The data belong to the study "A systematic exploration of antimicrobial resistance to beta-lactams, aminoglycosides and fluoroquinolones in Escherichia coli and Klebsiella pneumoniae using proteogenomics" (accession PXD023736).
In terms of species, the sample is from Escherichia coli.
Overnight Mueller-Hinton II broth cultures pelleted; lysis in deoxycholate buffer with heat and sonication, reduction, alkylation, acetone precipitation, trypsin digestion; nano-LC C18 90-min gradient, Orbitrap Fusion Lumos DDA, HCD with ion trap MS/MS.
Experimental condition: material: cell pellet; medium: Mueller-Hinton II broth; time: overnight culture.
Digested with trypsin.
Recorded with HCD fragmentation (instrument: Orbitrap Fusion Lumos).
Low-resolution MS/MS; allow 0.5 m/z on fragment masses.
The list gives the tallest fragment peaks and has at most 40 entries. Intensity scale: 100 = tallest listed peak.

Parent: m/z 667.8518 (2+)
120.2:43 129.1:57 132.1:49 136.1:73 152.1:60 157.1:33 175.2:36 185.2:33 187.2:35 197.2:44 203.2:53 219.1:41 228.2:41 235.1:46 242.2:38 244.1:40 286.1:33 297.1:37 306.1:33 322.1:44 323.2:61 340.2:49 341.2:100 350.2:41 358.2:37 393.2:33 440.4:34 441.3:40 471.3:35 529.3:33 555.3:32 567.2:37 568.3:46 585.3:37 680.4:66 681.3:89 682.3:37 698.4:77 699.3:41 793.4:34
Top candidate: QTQINLLSSM(ox)AI
Reliability: high
Could also be: n/a
Modifications: oxidation on M10
Theoretical neutral mass: 1333.6912 Da
Precursor mass error: -1.6 ppm
Matched intensity: 28%
Species: Escherichia coli
Observed mass: 1333.689 Da
Residues the ladder does not order: Q1-Q3, L7-S9
Labelled peaks: 132.1 y1, 203.2 y2, 341.2 b3-NH3, 350.2 y3, 358.2 b3, 471.3 b4, 568.3 b5-NH3, 585.3 b5, 698.4 b6, 699.3 b6 isotope